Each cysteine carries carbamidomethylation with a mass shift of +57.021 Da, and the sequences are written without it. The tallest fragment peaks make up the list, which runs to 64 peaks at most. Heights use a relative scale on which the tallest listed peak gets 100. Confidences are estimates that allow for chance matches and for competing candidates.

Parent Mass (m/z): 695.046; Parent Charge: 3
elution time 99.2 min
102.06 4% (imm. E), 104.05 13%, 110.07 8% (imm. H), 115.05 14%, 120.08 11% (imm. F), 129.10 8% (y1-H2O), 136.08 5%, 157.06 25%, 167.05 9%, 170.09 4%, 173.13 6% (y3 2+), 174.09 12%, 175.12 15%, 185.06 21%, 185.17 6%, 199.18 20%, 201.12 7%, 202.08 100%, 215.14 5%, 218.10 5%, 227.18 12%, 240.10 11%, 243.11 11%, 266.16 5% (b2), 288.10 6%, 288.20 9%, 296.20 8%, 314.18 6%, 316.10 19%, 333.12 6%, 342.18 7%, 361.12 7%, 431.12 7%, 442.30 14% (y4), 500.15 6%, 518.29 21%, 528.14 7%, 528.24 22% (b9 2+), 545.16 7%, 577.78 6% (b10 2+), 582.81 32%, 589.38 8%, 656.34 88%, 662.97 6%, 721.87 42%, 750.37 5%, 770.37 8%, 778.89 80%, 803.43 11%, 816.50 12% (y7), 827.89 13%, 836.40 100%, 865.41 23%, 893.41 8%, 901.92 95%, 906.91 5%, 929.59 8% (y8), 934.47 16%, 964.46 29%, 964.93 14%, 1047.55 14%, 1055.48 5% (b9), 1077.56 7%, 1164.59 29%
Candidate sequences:
1. HKPAFTEEDVLNIFPVVK - high
Molecular formula: C98H151N23O27
Calculated monoisotopic mass: 2082.1150 Da
Cleavages seen: 6 of 17
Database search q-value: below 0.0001
Observed mass: 2082.116 Da
Probable co-eluting peptide: AGNVLMTLEGDIR, charge 2, m/z 694.86; its peaks: y1 175.12, b3 243.11, y2 288.20, b4 342.18, y7 803.43, y8 934.47, y9 1047.55

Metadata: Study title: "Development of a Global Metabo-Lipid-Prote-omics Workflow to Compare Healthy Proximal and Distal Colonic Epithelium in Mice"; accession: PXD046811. Sample species: Mus musculus. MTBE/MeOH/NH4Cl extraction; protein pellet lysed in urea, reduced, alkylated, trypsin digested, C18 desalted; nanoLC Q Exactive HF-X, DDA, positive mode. Sample conditions: genotype: wild type; health: healthy. For digestion, trypsin was used. The spectra come from Q Exactive HF-X, and fragmentation was by HCD.